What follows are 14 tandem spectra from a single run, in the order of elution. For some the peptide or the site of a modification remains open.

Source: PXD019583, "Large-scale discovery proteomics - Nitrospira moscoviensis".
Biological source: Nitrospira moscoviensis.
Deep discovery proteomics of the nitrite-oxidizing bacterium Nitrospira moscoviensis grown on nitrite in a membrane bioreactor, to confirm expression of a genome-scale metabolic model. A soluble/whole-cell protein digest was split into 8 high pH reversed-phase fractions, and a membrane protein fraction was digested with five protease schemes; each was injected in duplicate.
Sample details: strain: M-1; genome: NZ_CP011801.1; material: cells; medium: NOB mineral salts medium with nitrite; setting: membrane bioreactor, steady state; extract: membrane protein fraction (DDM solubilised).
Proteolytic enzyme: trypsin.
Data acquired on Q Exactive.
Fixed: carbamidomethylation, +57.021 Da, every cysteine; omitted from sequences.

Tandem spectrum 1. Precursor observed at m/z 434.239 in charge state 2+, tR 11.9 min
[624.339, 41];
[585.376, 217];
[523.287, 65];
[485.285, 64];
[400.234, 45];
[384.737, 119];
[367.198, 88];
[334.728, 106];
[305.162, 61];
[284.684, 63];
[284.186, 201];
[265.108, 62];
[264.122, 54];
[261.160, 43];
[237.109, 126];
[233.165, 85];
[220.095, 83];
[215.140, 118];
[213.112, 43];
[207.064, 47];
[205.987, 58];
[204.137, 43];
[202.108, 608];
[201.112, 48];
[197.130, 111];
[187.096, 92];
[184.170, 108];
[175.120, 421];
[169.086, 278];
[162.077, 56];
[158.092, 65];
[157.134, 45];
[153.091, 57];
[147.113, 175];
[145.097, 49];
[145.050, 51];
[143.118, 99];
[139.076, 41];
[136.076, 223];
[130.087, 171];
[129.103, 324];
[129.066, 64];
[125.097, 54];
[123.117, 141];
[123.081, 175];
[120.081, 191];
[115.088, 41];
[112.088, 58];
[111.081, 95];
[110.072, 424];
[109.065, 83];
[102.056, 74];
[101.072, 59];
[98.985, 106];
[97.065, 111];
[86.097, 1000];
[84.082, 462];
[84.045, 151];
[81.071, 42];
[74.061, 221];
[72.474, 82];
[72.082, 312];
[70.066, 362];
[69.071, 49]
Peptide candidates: unassigned

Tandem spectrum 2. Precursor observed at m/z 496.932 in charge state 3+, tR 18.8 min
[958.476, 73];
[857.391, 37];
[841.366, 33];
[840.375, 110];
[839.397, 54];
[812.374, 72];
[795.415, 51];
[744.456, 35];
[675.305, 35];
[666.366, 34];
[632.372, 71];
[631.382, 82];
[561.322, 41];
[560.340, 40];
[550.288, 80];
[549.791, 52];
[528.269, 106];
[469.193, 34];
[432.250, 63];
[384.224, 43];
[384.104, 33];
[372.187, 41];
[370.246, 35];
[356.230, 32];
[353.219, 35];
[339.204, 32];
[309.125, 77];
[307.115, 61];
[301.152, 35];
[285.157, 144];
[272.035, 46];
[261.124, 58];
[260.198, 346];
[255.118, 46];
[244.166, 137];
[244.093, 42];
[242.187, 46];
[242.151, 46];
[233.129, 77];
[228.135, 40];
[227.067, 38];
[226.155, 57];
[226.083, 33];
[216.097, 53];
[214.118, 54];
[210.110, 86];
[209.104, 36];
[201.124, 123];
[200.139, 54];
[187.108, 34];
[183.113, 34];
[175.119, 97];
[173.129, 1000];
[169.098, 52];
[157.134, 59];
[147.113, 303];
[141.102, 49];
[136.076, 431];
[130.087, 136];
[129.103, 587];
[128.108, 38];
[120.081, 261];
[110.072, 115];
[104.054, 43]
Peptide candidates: none found

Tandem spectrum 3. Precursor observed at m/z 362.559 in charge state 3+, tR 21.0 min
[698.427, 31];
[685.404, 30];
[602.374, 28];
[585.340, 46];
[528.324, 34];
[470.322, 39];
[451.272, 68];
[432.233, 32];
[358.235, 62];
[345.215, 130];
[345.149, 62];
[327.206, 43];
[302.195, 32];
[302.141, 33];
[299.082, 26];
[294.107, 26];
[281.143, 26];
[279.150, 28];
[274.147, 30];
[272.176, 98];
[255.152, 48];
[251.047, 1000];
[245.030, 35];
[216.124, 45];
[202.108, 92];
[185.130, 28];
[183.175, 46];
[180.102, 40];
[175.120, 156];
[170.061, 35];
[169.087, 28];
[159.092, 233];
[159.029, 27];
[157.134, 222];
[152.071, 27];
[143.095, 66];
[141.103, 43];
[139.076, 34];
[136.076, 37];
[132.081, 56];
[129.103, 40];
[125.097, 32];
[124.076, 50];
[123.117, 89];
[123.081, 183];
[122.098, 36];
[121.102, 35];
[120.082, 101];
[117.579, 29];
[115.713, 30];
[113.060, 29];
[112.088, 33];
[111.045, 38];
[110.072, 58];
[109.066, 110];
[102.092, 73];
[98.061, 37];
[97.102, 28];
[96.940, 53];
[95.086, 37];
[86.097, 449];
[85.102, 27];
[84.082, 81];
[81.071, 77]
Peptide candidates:
  ALWIGTLRR	0.60
Fragment assignments:
y1	175.120
y5	602.374
y6++	358.235
y7++	451.272
b2	185.130
y4-NH3	528.324
y5-NH3	585.340
y6-NH3	698.427
a2	157.134
immonium L/I	86.097
immonium R-NH3	112.088
immonium W	159.092

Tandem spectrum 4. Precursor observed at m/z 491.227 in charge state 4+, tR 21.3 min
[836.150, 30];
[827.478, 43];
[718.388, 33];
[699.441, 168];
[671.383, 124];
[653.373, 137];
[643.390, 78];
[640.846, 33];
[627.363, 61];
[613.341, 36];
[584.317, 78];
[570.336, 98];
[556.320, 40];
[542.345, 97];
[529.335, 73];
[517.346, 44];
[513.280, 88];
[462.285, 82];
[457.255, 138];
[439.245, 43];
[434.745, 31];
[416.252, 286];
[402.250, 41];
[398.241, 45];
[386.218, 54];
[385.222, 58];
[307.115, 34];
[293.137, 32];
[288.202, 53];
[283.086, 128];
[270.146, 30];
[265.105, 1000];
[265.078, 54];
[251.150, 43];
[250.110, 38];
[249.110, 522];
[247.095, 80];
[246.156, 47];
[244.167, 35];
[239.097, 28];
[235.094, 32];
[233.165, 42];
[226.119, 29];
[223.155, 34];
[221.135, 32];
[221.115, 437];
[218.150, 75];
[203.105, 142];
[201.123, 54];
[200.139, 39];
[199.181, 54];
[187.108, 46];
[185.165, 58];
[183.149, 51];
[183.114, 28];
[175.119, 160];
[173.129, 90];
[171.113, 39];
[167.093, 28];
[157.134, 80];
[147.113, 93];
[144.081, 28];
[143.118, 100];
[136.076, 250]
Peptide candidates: no reliable match

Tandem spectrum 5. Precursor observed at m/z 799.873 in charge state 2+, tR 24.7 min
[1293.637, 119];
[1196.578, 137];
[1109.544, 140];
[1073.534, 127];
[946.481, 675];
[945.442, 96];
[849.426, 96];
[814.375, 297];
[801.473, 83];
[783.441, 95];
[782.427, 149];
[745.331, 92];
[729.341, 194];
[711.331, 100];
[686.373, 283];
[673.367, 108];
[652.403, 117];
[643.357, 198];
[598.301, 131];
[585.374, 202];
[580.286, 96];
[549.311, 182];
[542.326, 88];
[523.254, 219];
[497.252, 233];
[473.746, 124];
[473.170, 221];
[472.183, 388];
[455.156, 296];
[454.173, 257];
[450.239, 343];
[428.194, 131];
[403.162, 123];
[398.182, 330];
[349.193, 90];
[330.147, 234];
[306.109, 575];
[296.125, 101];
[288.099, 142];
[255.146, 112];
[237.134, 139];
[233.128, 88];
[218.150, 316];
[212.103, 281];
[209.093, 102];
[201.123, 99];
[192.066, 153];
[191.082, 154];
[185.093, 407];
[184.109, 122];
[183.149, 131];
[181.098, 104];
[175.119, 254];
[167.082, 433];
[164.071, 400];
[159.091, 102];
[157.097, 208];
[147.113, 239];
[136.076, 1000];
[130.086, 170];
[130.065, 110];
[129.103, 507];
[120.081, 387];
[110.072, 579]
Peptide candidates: no confident match

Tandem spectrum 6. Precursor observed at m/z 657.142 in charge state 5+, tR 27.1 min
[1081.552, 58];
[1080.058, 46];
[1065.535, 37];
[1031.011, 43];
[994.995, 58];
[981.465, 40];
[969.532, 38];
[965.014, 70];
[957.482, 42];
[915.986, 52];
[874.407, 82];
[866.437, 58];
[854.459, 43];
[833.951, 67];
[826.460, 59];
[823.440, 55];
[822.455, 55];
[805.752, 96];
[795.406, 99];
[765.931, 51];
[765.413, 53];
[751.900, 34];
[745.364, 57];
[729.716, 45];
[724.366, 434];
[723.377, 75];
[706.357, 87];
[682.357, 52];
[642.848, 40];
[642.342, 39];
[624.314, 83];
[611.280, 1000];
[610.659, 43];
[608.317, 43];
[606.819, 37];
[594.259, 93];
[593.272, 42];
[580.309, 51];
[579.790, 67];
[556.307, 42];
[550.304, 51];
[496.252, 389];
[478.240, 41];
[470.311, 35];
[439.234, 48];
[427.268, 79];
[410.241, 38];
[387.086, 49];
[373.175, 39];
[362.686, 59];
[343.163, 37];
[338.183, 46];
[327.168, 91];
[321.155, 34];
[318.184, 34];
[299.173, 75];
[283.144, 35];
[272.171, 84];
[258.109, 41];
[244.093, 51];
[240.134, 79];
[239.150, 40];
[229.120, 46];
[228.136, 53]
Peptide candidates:
  KQAVPLHREQVGWHYTNSGIDAALNGTYR	0.90
Modifications: none
Cleavages seen: 9 of 28
Species: Nitrospira moscoviensis
Fragment assignments:
y2	338.183
y3	439.234
y4	496.252
y6	723.377
b4	427.268
b13++	765.413
b14++	833.951
b14+++	556.307
b15+++	610.659
b17+++	682.357
y2-NH3	321.155
y4-H2O	478.240
y5-NH3	593.272
y6-NH3	706.357
b2-H2O	239.150
b2-NH3	240.134
b4-NH3	410.241
b16-NH3++	957.482
internal-DAA	258.109
internal-QAV	299.173
internal-SGID	373.175

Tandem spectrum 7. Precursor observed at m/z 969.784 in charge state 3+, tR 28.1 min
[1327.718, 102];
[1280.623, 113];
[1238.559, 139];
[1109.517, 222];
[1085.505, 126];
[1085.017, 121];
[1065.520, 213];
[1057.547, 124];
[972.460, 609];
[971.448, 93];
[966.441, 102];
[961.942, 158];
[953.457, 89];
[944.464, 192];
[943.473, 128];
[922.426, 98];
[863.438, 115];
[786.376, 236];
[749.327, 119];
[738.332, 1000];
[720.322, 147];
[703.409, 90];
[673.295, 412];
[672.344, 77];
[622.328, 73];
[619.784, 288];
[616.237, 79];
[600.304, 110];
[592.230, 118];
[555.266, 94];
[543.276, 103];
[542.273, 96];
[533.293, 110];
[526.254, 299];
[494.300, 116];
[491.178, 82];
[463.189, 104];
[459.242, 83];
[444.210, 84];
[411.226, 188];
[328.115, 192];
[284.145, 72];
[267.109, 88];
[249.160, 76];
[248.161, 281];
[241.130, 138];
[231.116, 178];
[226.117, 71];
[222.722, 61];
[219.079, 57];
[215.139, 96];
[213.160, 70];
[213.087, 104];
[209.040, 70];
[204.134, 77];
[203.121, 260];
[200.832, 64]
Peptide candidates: unknown

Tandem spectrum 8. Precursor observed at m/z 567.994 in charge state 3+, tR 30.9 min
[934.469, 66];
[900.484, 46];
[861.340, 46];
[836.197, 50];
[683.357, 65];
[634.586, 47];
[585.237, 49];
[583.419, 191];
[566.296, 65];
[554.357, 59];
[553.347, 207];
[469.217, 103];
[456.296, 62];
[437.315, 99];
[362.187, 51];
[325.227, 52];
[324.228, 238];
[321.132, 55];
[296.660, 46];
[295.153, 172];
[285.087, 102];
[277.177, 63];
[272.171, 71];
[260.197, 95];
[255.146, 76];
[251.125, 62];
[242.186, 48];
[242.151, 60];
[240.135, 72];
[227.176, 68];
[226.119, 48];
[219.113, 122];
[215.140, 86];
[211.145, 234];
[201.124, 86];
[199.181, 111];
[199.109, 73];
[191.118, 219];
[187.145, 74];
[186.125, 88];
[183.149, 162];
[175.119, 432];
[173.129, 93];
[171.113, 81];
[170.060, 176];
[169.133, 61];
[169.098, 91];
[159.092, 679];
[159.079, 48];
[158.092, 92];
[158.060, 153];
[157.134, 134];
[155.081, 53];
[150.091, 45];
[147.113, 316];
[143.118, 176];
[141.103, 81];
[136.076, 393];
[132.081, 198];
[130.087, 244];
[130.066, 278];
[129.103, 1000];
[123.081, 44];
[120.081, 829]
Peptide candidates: no reliable match

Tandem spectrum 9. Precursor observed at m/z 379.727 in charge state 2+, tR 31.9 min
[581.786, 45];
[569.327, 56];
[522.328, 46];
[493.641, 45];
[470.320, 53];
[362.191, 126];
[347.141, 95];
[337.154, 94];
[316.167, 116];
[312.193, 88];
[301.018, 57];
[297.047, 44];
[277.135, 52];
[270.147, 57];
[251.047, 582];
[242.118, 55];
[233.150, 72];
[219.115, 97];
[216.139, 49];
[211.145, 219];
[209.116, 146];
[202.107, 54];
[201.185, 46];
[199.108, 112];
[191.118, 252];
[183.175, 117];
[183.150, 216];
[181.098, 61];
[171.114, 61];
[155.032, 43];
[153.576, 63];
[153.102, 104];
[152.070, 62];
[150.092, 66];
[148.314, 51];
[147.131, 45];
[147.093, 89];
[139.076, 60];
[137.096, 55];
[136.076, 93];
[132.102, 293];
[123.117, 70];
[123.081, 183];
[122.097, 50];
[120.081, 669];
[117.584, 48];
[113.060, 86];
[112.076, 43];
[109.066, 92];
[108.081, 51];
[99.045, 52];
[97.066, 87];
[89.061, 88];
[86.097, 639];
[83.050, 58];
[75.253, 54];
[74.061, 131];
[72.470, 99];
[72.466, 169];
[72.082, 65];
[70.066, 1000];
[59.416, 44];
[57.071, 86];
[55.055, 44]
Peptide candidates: no reliable match

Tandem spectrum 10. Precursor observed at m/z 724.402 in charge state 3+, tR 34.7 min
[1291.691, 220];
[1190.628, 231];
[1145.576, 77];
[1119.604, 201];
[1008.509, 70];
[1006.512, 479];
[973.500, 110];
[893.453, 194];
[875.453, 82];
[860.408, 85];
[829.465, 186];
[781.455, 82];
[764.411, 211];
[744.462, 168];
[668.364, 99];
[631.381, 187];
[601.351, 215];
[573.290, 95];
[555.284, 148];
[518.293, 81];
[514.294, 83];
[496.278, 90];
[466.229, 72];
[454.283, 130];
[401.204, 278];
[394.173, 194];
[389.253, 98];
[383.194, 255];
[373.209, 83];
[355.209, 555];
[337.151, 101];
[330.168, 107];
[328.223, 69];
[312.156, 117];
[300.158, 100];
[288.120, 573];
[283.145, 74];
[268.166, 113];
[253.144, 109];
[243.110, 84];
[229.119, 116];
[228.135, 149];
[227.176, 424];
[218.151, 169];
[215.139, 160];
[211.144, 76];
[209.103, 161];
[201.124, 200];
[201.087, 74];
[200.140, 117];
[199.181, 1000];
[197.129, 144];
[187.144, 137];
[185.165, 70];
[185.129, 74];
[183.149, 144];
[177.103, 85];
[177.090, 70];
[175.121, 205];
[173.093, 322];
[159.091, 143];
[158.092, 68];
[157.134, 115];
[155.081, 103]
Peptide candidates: not identified

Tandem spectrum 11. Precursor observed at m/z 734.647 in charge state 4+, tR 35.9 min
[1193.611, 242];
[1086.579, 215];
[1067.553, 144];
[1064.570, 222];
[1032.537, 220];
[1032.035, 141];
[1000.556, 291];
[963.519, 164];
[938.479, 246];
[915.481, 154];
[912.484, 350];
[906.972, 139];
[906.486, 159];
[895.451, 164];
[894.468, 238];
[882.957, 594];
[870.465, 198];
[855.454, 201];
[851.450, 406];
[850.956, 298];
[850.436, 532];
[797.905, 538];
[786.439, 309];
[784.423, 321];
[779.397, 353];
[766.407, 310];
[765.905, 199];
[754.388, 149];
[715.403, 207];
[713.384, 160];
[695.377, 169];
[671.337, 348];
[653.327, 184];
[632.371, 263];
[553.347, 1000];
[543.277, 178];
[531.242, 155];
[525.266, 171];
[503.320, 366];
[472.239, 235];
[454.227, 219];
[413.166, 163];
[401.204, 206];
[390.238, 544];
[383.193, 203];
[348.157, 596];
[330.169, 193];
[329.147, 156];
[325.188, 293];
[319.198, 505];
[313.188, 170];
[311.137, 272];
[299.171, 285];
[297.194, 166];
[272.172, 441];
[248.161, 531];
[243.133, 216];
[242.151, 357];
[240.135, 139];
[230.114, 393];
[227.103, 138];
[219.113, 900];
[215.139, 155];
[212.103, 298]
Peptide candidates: none found

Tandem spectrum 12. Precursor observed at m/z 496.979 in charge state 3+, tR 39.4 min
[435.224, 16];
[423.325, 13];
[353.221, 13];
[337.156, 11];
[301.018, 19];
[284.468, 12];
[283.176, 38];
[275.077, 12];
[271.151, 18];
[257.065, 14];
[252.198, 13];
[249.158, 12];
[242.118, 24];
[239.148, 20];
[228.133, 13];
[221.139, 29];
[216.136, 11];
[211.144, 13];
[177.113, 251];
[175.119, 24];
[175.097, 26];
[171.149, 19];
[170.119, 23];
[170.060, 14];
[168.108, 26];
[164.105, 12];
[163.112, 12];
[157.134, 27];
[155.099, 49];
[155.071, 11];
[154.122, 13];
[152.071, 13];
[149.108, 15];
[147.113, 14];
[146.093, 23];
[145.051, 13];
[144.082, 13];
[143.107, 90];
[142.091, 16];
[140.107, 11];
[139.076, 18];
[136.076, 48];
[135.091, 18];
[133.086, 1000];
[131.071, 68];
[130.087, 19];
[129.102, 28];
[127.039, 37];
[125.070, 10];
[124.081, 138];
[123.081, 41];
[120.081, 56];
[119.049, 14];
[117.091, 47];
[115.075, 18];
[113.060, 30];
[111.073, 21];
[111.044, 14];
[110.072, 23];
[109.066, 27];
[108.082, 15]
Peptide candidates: unassigned

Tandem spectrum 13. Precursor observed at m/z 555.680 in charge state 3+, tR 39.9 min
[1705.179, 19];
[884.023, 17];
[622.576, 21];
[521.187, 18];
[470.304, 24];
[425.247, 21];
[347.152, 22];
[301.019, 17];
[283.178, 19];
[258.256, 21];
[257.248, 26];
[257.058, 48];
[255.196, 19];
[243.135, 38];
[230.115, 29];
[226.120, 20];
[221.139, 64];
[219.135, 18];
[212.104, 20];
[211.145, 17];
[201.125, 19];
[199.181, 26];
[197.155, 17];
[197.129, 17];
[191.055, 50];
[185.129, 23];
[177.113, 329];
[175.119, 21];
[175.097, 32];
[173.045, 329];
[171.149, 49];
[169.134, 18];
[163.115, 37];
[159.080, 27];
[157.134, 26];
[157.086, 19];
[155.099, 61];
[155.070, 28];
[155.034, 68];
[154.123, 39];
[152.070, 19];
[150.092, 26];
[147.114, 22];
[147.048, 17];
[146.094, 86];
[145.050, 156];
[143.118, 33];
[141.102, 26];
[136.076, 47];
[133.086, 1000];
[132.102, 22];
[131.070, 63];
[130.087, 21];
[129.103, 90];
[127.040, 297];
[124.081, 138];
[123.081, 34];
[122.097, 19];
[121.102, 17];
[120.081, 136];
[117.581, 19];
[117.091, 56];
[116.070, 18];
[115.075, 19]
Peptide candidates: no confident match

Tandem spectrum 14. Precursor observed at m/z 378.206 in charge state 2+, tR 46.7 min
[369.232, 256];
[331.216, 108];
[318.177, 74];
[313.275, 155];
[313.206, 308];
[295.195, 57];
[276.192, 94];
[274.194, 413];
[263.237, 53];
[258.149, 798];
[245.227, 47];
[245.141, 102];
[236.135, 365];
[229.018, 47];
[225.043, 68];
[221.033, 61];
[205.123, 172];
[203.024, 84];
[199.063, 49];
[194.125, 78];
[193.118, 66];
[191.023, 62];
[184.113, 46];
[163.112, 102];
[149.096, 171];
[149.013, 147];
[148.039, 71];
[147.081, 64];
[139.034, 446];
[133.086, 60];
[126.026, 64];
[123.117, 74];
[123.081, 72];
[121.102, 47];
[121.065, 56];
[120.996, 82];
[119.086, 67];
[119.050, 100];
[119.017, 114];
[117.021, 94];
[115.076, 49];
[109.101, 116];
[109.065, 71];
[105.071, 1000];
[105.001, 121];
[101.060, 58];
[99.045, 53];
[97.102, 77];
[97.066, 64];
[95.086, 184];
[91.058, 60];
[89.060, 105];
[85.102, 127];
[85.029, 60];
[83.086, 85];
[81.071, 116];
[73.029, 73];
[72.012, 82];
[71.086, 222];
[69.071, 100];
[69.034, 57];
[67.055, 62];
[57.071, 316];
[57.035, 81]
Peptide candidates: unassigned